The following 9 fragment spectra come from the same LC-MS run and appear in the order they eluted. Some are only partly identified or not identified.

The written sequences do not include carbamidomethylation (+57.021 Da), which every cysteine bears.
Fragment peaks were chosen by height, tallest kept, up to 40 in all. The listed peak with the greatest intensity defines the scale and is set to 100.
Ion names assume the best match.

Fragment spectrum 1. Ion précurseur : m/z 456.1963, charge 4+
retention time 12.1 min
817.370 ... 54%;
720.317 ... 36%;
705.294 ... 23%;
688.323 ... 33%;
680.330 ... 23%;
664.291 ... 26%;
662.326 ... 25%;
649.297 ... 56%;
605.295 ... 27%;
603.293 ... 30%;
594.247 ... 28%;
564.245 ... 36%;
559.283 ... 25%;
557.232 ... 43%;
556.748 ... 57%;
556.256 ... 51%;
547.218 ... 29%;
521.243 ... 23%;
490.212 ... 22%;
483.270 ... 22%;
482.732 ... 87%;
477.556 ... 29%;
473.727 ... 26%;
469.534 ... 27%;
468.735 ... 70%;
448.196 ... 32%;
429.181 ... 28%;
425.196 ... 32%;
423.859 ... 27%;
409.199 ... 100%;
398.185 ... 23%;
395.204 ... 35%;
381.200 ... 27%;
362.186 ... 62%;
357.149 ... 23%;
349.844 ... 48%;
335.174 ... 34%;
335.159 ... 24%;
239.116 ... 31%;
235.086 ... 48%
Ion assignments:
335.174: y3 +GMK
564.245: y5 +ND
680.330: b6
409.199: b7^2 +H
482.732: b8^2 +F
556.256: b9^2 +M[+15.9949]
547.218: y5-NH3
362.186: b3-H2O
662.326: b6-H2O
473.727: b8-H2O^2
239.116: a2
Proposed peptide: HELKGDHFM[+15.9949]M[+15.9949]NDGMK
Conf.: strong

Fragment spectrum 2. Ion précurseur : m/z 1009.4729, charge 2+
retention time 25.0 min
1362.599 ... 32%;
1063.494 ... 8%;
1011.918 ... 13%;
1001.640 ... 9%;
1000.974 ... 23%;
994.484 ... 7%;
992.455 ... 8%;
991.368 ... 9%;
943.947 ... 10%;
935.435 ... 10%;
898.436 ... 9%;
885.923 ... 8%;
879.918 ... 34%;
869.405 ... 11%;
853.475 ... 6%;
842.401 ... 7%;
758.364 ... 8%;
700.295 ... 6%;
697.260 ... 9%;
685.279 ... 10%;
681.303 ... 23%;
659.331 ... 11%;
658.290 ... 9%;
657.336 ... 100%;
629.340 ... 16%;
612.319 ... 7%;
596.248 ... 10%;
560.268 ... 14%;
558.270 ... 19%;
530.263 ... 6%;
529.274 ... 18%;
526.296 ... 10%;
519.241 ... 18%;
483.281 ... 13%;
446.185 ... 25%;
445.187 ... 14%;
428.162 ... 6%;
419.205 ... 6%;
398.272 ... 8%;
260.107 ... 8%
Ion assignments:
519.241: y4
681.303: y12^2
879.918: y16^2
943.947: y17^2 +Q
260.107: b2 +MQ
445.187: b4 +GQ
558.270: b5 +I
657.336: b6 +V
869.405: b8 +PD
842.401: y15-H2O^2
935.435: y17-NH3^2
428.162: b4-NH3
629.340: a6
1000.974: precursor-NH3^2
446.185: internal TSEQ
Proposed peptide: MQGQIVPDSFTHGTSEQR
Conf.: strong

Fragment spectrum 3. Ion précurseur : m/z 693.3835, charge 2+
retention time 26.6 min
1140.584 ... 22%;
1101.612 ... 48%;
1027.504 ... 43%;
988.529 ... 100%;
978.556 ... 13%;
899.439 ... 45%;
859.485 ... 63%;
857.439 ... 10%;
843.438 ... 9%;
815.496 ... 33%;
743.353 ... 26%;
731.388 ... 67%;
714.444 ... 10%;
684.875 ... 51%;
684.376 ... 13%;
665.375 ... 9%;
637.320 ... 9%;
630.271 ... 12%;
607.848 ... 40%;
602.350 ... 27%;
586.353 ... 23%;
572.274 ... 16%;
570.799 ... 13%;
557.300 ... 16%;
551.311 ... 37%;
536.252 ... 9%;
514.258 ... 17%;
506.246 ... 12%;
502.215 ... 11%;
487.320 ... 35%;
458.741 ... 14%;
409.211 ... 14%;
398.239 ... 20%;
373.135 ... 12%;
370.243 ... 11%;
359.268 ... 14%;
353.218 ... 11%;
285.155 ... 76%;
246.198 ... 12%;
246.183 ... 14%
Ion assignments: no ion series assigned
Proposed peptide: no peptide assigned

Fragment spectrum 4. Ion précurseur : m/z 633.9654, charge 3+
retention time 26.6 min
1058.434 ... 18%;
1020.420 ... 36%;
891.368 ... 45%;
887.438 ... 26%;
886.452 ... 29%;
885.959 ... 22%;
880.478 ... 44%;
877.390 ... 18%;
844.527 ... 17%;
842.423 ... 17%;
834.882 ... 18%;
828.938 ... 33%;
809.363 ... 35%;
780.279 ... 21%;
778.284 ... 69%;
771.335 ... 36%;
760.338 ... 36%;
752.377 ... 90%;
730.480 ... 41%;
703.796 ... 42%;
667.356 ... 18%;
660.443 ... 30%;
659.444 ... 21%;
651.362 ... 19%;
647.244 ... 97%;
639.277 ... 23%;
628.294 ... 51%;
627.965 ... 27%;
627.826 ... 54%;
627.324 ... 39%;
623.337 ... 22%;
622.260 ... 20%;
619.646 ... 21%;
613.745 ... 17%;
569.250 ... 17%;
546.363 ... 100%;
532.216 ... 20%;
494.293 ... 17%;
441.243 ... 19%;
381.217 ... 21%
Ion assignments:
494.293: y4
623.337: y5 +E
639.277: b11^2
703.796: b12^2 +E
760.338: b13^2 +I
877.390: b15^2 +AY
627.965: precursor-H2O^3
628.294: precursor-NH3^3
Proposed peptide: DYIMKGTFSM[+15.9949]SEIAYK
Conf.: very weak
Runners-up: DYIM[+15.9949]KGTFSMSEIAYK (very weak)

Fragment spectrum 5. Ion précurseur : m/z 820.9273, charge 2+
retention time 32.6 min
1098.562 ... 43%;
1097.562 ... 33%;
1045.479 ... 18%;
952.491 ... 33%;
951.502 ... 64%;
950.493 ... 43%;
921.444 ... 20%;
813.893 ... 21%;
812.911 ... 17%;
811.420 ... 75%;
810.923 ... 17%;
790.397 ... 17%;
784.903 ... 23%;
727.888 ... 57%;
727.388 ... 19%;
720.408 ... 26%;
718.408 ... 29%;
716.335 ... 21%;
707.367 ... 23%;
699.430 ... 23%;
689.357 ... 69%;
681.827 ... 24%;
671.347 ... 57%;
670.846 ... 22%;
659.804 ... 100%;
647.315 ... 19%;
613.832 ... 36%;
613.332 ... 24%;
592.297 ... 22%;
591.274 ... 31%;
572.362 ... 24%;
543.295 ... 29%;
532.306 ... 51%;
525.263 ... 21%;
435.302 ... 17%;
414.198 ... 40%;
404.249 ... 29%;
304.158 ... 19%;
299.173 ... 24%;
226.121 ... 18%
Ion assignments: no ion series assigned
Proposed peptide: no reliable match
Some peaks fit a peptide that may have been co-isolated: ANLDKFMTSVQGSIK, charge 2, m/z 819.92; its peaks: b3 299.173, y4 404.249, b4 414.198, y5 532.306, b6 689.357, y7 718.408, b8 921.444, y9 950.493, y10 1097.562

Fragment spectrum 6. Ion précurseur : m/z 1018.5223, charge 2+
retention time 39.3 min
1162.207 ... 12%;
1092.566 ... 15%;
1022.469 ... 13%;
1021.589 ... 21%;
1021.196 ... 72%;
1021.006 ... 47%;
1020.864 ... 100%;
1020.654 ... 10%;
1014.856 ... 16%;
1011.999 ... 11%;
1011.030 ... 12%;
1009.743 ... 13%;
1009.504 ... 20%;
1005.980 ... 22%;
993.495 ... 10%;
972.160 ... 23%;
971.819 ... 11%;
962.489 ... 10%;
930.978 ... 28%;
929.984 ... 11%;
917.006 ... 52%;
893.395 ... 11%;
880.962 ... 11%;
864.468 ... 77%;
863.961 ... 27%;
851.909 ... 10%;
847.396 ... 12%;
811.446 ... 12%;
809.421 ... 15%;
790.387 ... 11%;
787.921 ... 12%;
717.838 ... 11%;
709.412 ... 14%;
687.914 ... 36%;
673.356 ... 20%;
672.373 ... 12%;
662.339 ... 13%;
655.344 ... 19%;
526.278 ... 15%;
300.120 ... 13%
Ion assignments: no ion series assigned
Proposed peptide: unassigned

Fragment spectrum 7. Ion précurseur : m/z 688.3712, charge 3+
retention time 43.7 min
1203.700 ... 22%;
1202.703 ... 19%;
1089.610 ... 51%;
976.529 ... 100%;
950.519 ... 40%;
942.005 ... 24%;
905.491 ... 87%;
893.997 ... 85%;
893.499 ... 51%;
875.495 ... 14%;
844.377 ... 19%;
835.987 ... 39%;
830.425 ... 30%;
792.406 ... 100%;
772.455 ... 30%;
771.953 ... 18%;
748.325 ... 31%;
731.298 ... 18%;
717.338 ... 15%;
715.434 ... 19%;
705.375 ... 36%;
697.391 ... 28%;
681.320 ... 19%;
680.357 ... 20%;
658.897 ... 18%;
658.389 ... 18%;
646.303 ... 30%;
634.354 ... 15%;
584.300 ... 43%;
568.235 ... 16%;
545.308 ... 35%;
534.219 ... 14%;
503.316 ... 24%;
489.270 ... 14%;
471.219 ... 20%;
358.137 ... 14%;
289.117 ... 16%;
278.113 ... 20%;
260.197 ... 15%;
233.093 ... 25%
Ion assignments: no ion series assigned
Proposed peptide: unidentified

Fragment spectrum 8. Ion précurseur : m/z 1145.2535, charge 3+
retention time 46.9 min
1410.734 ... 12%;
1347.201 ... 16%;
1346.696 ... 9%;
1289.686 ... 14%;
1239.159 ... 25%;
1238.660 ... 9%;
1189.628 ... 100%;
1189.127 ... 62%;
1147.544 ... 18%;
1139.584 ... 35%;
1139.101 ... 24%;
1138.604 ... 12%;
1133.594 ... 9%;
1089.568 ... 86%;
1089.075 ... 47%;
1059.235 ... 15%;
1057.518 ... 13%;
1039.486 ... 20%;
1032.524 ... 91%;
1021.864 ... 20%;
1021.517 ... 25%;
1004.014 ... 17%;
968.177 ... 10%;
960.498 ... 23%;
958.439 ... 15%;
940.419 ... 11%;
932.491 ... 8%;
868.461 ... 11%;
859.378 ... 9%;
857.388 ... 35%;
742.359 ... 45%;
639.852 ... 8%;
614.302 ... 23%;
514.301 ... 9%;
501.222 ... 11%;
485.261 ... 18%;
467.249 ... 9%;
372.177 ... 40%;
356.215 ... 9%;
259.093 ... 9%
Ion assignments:
514.301: y4
960.498: y17^2
1004.014: y18^2 +S
1032.524: y19^2 +G
1089.075: y20^2 +I
1138.604: y21^2 +V
1189.127: y22^2 +T
1238.660: y23^2 +V
1346.696: y25^2 +DT
1410.734: y26^2 +Q
259.093: b2 +EE
372.177: b3 +I
485.261: b4 +L
614.302: b5 +E
742.359: b6 +Q
857.388: b7 +D
958.439: b8 +T
1057.518: b9 +V
467.249: b4-H2O
940.419: b8-H2O
1039.486: b9-H2O
1139.584: precursor-NH3^3
356.215: internal EIL
1089.568: y20^2 13C
1139.101: y21^2 13C
1189.628: y22^2 13C
1239.159: y23^2 13C
1347.201: y25^2 13C
Proposed peptide: EEILEQDTVTVIGSGQSAAEVFFDLLQNRPK
Conf.: strong

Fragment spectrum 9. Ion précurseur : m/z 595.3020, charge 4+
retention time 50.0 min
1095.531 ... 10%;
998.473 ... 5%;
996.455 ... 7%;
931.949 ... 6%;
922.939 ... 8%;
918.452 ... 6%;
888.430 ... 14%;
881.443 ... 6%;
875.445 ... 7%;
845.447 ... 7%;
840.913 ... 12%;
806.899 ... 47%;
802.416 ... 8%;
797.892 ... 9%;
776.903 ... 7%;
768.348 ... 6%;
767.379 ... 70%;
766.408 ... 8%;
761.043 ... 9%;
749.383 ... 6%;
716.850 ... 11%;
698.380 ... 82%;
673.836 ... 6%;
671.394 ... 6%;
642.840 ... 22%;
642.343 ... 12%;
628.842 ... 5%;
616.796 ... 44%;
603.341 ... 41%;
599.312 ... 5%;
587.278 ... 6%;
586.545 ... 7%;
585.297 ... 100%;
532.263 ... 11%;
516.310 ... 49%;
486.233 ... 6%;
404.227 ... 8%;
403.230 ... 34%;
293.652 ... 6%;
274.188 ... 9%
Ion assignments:
274.188: y2 +VR
403.230: y3 +E
516.310: y4 +L
603.341: y5 +S
766.408: y6 +Y
881.443: y7 +D
996.455: y8 +D
1095.531: y9 +V
616.796: y10^2 +H
716.850: y12^2 +SI
767.379: y13^2 +T
840.913: y14^2 +F
585.297: b5
698.380: b6 +I
845.447: b7 +F
642.343: b11^2
749.383: b13^2 +VD
806.899: b14^2 +D
888.430: b15^2 +Y
931.949: b16^2 +S
797.892: b14-H2O^2
922.939: b16-H2O^2
Proposed peptide: VVRDDIFTSIHVDDYSLEVR
Conf.: very strong

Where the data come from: The sample analysed here came from Flavobacterium sp. F52. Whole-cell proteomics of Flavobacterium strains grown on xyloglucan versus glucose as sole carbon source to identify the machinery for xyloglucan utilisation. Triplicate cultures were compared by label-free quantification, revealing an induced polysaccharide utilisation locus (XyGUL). The sample: strain: DSM2064 (UW101); material: whole cells; medium: minimal A medium with xyloglucan. The digest was prepared with trypsin. Acquired on Orbitrap Fusion.